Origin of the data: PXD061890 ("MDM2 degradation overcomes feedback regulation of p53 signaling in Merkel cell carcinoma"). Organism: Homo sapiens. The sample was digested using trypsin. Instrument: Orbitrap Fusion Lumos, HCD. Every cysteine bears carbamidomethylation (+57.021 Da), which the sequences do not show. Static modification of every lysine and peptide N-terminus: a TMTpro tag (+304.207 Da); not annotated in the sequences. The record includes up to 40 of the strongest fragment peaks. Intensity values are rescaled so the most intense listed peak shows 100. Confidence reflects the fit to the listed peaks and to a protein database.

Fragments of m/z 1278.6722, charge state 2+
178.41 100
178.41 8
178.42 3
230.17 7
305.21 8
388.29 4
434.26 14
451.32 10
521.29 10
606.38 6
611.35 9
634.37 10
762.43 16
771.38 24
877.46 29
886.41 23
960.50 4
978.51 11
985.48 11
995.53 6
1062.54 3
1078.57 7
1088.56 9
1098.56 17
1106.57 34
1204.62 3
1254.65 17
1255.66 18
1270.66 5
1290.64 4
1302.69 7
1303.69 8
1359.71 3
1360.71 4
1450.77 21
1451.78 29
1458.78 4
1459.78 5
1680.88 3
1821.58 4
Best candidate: ESLQDTQPVGVLVDCCK
Confidence: firm
Could also be: -
PTMs: only the fixed ones; Molecular formula: C96[13C]14H184N24[15N]4O36S2; Calculated monoisotopic mass: 2555.3221 Da; Precursor error: +3.0 ppm; Species: Homo sapiens
Matched peaks: 1106.57 = b7 | 1451.78 = y10+i | 877.46 = b5 | 771.38 = y3 | 886.41 = y4 | 1450.77 = y10 | 1255.66 = y8+i | 1098.56 = y6 | 1254.65 = y8 | 762.43 = b4 | 434.26 = b1 | 985.48 = y5 | 978.51 = b6 | 634.37 = b3 | 451.32 = y1 | 521.29 = b2 | 611.35 = y2 | 1088.56 = b7-H2O | 305.21 = tag ion | 1303.69 = b9+i | 1302.69 = b9 | 1078.57 = a7 | 606.38 = a3 | 1459.78 = b11+i | 1458.78 = b11 | 960.50 = b6-H2O | 1360.71 = b10+i | 1359.71 = b10